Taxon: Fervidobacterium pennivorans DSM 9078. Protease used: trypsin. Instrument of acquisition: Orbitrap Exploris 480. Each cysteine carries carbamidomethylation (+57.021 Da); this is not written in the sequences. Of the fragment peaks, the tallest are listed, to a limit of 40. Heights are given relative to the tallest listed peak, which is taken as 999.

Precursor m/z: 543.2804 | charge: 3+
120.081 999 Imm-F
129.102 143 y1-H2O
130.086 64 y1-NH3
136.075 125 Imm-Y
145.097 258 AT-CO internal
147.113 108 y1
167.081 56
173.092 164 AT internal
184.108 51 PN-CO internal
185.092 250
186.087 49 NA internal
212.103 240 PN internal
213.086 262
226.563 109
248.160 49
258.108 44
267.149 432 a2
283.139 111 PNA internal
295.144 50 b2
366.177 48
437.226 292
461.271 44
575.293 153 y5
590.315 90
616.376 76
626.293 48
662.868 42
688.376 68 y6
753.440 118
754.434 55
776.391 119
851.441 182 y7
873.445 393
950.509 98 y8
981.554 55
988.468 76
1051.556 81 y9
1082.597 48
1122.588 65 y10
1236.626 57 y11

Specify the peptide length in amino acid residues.
The peptide has 14 residues.

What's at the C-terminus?
Lysine (K).

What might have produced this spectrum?
FFPNATVYIHGAYK
ID confidence: firm, 99%
Alternative assignments: nothing close

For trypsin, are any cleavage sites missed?
No missed cleavages.